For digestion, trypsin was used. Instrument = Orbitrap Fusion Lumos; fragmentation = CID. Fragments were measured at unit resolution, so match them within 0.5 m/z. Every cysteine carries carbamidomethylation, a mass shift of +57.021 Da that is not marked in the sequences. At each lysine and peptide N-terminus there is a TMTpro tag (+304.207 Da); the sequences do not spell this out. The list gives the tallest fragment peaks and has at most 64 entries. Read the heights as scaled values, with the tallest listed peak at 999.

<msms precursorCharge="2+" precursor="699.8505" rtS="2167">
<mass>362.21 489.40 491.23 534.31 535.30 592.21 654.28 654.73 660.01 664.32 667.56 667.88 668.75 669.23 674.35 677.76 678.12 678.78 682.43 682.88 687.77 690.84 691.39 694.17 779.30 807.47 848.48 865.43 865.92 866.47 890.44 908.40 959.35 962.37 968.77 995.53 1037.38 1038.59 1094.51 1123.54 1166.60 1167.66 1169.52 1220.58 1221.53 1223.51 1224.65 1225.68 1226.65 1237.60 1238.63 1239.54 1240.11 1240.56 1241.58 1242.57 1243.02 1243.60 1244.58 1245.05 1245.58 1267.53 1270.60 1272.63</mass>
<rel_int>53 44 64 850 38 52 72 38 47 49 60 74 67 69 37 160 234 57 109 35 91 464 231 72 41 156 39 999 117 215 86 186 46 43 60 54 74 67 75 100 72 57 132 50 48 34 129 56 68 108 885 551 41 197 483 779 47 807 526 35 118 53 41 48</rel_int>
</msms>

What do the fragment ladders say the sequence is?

At charge 2+, a precursor m/z of 699.8505 gives a neutral mass of 1397.686 Da.

b series, N-terminal end first, starting from the mass of a proton (1.007):
b1 362.21: +361.20 = G with the terminal +304.21
b3 534.31: +172.10 = tentatively A + T, or D + G, order unknown
b5 807.47: +273.16 = tentatively C(+57.02) + L/I, or S + W, order unknown
b6 908.40: +100.93 = T
b7 995.53: +87.13 = S
b8 1123.54: +128.01 = Q
b9 1224.65: +101.11 = T
The last b ion falls 156.03 short of MH+ minus water, which corresponds to R

That gives G{172.10}{273.16}TSQTR; these steps do not settle the rest.

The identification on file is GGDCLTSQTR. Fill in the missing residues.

GD weighs 172.048, for the gap of 172.10.
C[Carbamidomethyl]L weighs 273.115, for the gap of 273.16.
Whole peptide: calculated 1397.689 Da, measured 1397.686.

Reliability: near certain
Fragment assignments:
m/z 491.23: y4
m/z 865.43: y7
m/z 362.21: b1
m/z 534.31: b3
m/z 807.47: b5
m/z 908.40: b6
m/z 995.53: b7
m/z 1123.54: b8
m/z 1224.65: b9
m/z 848.48: y7-NH3
m/z 962.37: y8-H2O
m/z 890.44: b6-H2O
m/z 690.84: parent-H2O 2+
m/z 535.30: b3 13C
m/z 1225.68: b9 13C